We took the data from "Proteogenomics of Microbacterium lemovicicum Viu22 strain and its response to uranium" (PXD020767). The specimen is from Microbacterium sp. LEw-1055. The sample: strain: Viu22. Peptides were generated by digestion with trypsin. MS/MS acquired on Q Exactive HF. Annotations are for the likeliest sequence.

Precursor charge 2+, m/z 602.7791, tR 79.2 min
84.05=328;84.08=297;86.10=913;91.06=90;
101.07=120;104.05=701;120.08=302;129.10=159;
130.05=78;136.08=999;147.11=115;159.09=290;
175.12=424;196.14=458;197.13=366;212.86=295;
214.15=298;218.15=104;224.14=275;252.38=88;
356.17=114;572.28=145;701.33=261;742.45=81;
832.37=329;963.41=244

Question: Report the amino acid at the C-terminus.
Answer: Arginine, R.

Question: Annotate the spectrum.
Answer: immonium Y (136.08), immonium L/I (86.10), immonium M (104.05), y(1) (175.12), y(6) (832.37), immonium E-H2O (84.05), immonium F (120.08), a(2) (214.15), b(2)-H2O (224.14), y(5) (701.33), y(7) (963.41), y(4) (572.28), a(1) (101.07), b(3)-NH3 (356.17)

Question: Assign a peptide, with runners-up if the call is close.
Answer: {"QLMMEYFSR": "99%"}